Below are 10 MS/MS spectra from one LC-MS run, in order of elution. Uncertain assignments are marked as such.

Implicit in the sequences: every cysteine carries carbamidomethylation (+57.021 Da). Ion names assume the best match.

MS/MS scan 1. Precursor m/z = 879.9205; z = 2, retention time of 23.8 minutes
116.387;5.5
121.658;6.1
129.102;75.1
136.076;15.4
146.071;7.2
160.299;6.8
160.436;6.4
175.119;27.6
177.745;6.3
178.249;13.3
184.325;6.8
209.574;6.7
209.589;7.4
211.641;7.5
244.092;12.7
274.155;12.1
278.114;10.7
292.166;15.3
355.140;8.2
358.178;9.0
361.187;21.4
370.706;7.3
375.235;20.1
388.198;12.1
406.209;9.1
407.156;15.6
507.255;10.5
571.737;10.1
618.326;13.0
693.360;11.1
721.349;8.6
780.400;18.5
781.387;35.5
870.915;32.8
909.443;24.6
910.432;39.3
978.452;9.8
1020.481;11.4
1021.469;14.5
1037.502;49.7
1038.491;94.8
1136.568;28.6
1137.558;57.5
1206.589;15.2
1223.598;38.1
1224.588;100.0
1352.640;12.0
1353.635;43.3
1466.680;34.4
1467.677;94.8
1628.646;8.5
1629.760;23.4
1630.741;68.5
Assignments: 175.119 (y1); 375.235 (y3); 618.326 (y5); 781.387 (y6); 910.432 (y7); 1038.491 (y8); 1137.558 (y9); 1224.588 (y10); 1353.635 (y11); 1467.677 (y12); 1630.741 (y13); 292.166 (b2); 406.209 (b3); 721.349 (b6); 978.452 (b8); 1020.481 (y8-H2O); 1021.469 (y8-NH3); 1206.589 (y10-H2O); 274.155 (b2-H2O); 388.198 (b3-H2O); 693.360 (a6); 870.915 (precursor-H2O++); 244.092 (internal-NE); 278.114 (internal-YN); 407.156 (internal-YNE); 136.076 (Y immonium)
Best match: KYNESVQEYNQ[Deamidated]TVR
Match probability: 65%
Other candidates: KYNESVQEYN[Deamidated]QTVR [35%]
Same sequence; the site is what is uncertain.

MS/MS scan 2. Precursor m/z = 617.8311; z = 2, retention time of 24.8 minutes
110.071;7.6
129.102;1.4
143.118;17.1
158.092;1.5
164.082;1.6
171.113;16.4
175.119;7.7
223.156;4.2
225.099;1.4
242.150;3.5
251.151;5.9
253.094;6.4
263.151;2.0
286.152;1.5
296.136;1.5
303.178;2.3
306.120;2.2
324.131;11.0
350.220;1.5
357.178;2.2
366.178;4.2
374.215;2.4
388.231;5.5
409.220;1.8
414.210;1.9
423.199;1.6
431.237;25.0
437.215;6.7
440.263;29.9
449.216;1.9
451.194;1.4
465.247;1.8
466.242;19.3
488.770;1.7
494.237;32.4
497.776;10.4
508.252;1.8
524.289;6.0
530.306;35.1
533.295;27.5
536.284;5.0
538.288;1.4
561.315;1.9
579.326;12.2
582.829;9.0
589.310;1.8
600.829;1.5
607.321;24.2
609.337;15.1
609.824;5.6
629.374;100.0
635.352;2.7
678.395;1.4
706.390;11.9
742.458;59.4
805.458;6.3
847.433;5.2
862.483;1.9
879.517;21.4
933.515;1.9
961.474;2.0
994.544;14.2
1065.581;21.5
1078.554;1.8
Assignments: 175.119 (y1); 388.231 (y3); 1078.554 (y9); 847.433 (b7); 961.474 (b8); 158.092 (y1-NH3)
Best match: RVELYADNVR
Match probability: 40%
Other candidates: n/a

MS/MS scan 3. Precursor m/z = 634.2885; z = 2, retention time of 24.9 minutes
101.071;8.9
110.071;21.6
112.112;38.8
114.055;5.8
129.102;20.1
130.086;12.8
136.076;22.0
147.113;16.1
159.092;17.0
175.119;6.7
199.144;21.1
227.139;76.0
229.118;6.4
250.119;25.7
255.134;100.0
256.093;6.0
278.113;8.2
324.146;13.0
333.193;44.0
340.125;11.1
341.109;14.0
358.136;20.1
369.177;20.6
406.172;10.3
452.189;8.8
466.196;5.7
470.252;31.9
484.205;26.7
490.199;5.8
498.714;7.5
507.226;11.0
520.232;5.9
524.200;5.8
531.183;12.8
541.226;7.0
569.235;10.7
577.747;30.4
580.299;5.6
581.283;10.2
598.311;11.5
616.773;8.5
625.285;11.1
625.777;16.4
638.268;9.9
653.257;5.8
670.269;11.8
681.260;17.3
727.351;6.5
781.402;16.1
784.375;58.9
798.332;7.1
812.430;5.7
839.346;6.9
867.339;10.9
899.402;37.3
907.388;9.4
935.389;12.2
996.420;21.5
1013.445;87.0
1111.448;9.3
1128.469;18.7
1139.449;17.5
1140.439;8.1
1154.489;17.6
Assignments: 147.113 (y1); 333.193 (y2); 470.252 (y3); 598.311 (y4); 727.351 (y5); 784.375 (y6); 899.402 (y7); 1013.445 (y8); 507.226 (y8++); 1128.469 (y9); 255.134 (b2); 369.177 (b3); 484.205 (b4); 541.226 (b5); 670.269 (b6); 798.332 (b7); 935.389 (b8); 129.102 (y1-H2O); 130.086 (y1-NH3); 580.299 (y4-H2O); 581.283 (y4-NH3); 996.420 (y8-NH3); 498.714 (y8-NH3++); 1111.448 (y9-NH3); 466.196 (b4-H2O); 524.200 (b5-NH3); 112.112 (a1); 227.139 (a2); 907.388 (a8); 625.285 (precursor-H2O++); 625.777 (precursor-NH3++); 324.146 (internal-HW); 452.189 (internal-GEQH); 101.071 (Q immonium); 110.071 (H immonium); 159.092 (W immonium)
Best match: [Delta:H(2)C(2)]-IDNDGEQHWK
Match probability: 85%
Other candidates: n/a
Precursor mass error: -0.4 ppm; Share of listed intensity explained: 70%; Cleavages seen: 9 of 9; Order not fixed by the main ion series: none

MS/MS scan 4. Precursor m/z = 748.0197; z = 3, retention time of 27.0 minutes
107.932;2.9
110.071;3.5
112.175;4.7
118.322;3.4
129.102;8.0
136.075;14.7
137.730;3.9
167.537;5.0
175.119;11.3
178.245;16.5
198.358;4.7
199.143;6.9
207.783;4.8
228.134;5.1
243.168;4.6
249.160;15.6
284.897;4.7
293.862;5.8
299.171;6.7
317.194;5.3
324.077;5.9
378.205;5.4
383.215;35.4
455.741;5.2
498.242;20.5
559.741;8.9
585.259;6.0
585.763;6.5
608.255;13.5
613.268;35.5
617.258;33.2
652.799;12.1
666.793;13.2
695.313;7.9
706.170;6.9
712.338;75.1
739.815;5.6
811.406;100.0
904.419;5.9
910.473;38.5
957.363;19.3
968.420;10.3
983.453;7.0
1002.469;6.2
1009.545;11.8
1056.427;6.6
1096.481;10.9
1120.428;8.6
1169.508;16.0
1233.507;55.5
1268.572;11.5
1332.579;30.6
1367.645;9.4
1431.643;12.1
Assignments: 175.119 (y1); 383.215 (y3); 498.242 (y4); 613.268 (y5); 712.338 (y6); 811.406 (y7); 910.473 (y8); 455.741 (y8++); 1009.545 (y9); 983.453 (y16++); 378.205 (b3); 559.741 (b8++); 1233.507 (b9); 617.258 (b9++); 1332.579 (b10); 666.793 (b10++); 1431.643 (b11); 695.313 (y6-NH3); 608.255 (b9-H2O++); 249.160 (a2); 199.143 (internal-VV); 110.071 (H immonium); 136.075 (Y immonium)
Best match: LYTRYEM[Dioxidation]EDVVVVDDHAR
Match probability: 85%
Other candidates: n/a
Precursor mass error: +0.0 ppm; Share of listed intensity explained: 71%; Cleavages seen: 11 of 17; Order not fixed by the main ion series: L1-Y2, R4-E8, H16-A17

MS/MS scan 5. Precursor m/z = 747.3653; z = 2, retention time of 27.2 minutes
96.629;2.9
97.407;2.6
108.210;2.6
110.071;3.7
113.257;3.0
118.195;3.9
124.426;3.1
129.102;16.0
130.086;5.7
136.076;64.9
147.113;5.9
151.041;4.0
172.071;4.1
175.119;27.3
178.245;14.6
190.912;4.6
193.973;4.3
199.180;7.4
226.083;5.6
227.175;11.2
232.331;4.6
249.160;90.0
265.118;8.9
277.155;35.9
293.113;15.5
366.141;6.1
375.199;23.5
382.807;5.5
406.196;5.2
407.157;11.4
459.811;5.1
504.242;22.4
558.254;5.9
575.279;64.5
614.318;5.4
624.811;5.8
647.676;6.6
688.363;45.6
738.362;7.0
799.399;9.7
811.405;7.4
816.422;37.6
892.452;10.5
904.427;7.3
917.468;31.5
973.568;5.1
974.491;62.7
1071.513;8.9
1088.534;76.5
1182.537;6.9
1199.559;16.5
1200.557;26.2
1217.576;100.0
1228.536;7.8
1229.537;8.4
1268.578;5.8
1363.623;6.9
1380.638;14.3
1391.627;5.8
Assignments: 175.119 (y1); 375.199 (y3); 504.242 (y4); 575.279 (y5); 688.363 (y6); 816.422 (y7); 917.468 (y8); 974.491 (y9); 1088.534 (y10); 1217.576 (y11); 1380.638 (y12); 277.155 (b2); 406.196 (b3); 558.254 (y5-NH3); 799.399 (y7-NH3); 1071.513 (y10-NH3); 1199.559 (y11-H2O); 1200.557 (y11-NH3); 1363.623 (y12-NH3); 249.160 (a2); 738.362 (precursor-H2O++); 172.071 (internal-NG); 265.118 (internal-YE-CO); 293.113 (internal-YE); 407.157 (internal-YEN); 136.076 (Y immonium)
Best match: IYENGTQIAEAER
Match probability: 99%
Other candidates: n/a
Precursor mass error: +0.2 ppm; Share of listed intensity explained: 80%; Cleavages seen: 11 of 12; Termini: one end was not made by the enzyme; Order not fixed by the main ion series: A11-E12

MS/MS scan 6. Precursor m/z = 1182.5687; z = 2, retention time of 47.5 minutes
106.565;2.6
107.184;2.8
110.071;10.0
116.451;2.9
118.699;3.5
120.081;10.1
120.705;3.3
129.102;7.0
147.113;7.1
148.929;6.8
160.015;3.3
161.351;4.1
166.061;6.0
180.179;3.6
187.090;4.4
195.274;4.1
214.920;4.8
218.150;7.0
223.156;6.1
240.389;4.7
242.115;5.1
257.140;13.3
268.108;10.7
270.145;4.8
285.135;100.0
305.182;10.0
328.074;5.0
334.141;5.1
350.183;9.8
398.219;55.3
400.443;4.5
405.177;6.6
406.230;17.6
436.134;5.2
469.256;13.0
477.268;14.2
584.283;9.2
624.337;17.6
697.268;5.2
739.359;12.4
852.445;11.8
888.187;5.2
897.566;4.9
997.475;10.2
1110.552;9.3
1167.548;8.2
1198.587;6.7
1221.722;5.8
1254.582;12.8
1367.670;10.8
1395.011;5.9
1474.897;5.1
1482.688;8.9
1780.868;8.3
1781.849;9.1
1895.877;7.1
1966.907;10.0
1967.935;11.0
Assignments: 147.113 (y1); 218.150 (y2); 305.182 (y3); 406.230 (y4); 477.268 (y5); 624.337 (y6); 739.359 (y7); 852.445 (y8); 1167.548 (y11); 1254.582 (y12); 1367.670 (y13); 1482.688 (y14); 1780.868 (y17); 1895.877 (y18); 1966.907 (y19); 285.135 (b2); 398.219 (b3); 469.256 (b4); 584.283 (b5); 997.475 (b9); 1110.552 (b10); 129.102 (y1-H2O); 257.140 (a2); 334.141 (internal-DFA); 110.071 (H immonium); 120.081 (F immonium)
Best match: FHIAN[Deamidated]GQLDLSAEDIDFATSAK
Match probability: 98%
Other candidates: n/a
Precursor mass error: -2.2 ppm; Share of listed intensity explained: 70%; Cleavages seen: 16 of 21; Order not fixed by the main ion series: F1-H2, G6-L8, A12-D14

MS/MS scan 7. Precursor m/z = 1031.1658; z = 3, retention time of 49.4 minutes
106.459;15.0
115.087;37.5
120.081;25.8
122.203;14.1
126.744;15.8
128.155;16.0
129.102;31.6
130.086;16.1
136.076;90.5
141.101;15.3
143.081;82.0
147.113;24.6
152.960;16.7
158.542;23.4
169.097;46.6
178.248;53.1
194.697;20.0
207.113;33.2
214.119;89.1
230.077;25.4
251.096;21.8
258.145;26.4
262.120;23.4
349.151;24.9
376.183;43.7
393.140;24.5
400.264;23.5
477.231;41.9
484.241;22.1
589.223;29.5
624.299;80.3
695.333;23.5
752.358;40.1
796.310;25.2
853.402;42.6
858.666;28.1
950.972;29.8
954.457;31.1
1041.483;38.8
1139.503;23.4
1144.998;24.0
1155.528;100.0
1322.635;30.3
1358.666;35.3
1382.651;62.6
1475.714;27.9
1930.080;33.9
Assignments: 147.113 (y1); 376.183 (y3); 477.231 (y4); 624.299 (y5); 695.333 (y6); 752.358 (y7); 853.402 (y8); 954.457 (y9); 1041.483 (y10); 1155.528 (y11); 1382.651 (y13); 143.081 (b2); 214.119 (b3); 1358.666 (b26++); 129.102 (y1-H2O); 130.086 (y1-NH3); 589.223 (b6-NH3); 115.087 (a2); 230.077 (internal-ND); 258.145 (internal-EK); 262.120 (internal-FN); 349.151 (internal-AYN); 393.140 (internal-YND); 120.081 (F immonium); 136.076 (Y immonium)
Best match: AAAYNDATTIAEKLEFNINSTTGAFTNDK
Match probability: 90%
Other candidates: n/a
Precursor mass error: -0.8 ppm; Share of listed intensity explained: 66%; Cleavages seen: 13 of 28; Termini: one end was not made by the enzyme; Order not fixed by the main ion series: Y4-F16, N17-I18, N27-D28

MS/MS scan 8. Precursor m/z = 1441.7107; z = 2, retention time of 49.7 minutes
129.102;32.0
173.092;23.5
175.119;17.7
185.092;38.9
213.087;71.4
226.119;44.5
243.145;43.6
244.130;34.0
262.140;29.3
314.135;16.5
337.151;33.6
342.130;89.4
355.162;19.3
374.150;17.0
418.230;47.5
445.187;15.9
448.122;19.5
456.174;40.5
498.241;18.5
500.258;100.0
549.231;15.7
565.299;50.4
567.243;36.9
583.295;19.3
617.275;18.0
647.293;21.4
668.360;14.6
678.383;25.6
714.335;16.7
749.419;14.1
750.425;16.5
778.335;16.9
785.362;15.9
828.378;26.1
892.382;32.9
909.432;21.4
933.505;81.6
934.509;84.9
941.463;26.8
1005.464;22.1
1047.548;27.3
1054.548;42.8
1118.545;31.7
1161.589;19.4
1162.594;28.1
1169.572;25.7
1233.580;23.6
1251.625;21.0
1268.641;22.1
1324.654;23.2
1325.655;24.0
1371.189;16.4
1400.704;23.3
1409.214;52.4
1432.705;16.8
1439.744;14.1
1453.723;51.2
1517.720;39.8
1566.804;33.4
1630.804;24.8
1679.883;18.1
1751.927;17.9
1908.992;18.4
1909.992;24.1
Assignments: 175.119 (y1); 500.258 (y4); 647.293 (y5); 778.335 (y6); 892.382 (y7); 1005.464 (y8); 1118.545 (y9); 1233.580 (y10); 1517.720 (y13); 1630.804 (y14); 1162.594 (y21++); 1251.625 (b12); 583.295 (y5-CH4SO); 714.335 (y6-CH4SO); 828.378 (y7-CH4SO); 941.463 (y8-CH4SO); 1054.548 (y9-CH4SO); 1169.572 (y10-CH4SO); 1268.641 (y11-CH4SO); 1453.723 (y13-CH4SO); 1566.804 (y14-CH4SO); 1679.883 (y15-CH4SO); 1409.214 (precursor-CH4SO++); 1432.705 (precursor-NH3++)
Best match: DAENKPVEGTPILGQVDILNMM[Oxidation]PNNR at M+1
Match probability: 80%
Other candidates: DAENKPVEGTPILGQVDILNM[Oxidation]MPNNR at M+1 [5%]
Same sequence; the site is what is uncertain.

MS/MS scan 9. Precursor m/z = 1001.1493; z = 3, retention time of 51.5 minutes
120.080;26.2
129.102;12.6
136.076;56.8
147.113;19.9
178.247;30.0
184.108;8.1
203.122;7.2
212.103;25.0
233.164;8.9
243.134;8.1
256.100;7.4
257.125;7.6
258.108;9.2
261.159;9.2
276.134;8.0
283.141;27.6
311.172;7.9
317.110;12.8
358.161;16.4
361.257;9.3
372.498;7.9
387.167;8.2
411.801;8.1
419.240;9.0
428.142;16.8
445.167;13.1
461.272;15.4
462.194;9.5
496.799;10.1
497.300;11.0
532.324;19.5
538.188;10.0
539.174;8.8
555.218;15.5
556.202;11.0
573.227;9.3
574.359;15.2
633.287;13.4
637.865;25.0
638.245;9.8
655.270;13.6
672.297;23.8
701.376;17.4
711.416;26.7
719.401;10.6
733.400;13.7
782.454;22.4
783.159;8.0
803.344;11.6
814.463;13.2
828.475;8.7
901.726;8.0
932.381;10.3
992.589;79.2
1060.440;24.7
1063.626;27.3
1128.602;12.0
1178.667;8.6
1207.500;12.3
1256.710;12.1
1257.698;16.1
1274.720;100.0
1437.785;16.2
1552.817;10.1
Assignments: 147.113 (y1); 461.272 (y4); 574.359 (y5); 711.416 (y6); 782.454 (y7); 992.589 (y9); 496.799 (y9++); 1063.626 (y10); 532.324 (y10++); 1274.720 (y12); 637.865 (y12++); 1437.785 (y13); 719.401 (y13++); 1552.817 (y14); 317.110 (b3); 445.167 (b4); 573.227 (b5); 672.297 (b6); 803.344 (b7); 932.381 (b8); 1060.440 (b9); 1207.500 (b10); 129.102 (y1-H2O); 1256.710 (y12-H2O); 1257.698 (y12-NH3); 428.142 (b4-NH3); 555.218 (b5-H2O); 556.202 (b5-NH3); 655.270 (b6-NH3); 184.108 (internal-PN-CO); 212.103 (internal-PN); 233.164 (internal-FL-CO); 243.134 (internal-LE); 257.125 (internal-QQ); 258.108 (internal-EQ); 261.159 (internal-FL); 276.134 (internal-QF); 283.141 (internal-PNA); 358.161 (internal-LED); 419.240 (internal-PLAH); 120.080 (F immonium); 136.076 (Y immonium); 497.300 (y9++ iso1)
Best match: SN[Deamidated]NQQVMEQFLEDYPNAPLAHINSIK
Match probability: 75%
Other candidates: SNN[Deamidated]QQVMEQFLEDYPNAPLAHINSIK [20%]
Same sequence; the site is what is uncertain.

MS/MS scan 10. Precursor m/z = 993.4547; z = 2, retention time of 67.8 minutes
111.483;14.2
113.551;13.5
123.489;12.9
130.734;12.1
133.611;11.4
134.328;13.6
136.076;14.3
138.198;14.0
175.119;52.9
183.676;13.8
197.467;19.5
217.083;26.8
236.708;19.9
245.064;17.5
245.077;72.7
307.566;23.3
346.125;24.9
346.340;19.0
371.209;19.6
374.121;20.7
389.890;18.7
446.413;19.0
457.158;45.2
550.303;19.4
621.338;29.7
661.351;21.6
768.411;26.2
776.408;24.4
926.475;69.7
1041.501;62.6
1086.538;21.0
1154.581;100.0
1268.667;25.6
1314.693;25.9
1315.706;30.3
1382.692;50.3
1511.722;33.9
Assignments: 175.119 (y1); 550.303 (y4); 621.338 (y5); 768.411 (y6); 926.475 (y8); 1041.501 (y9); 1154.581 (y10); 1382.692 (y12); 1511.722 (y13); 245.077 (b2); 374.121 (b3); 457.158 (b4-H2O); 217.083 (a2); 346.125 (a3)
Best match: DEETEDILS[Formyl]SAFAFLDR
Match probability: 90%
Other candidates: n/a
Precursor mass error: +2.3 ppm; Share of listed intensity explained: 60%; Cleavages seen: 11 of 16; Order not fixed by the main ion series: D1-E2, D6-I7, S10-A11, F14-D16

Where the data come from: The biological material was derived from Prevotella intermedia ATCC 25611 = DSM 20706. Recorded for this sample: strain: ATCC 25611. The digesting enzyme was trypsin. The data come from Orbitrap Fusion Lumos.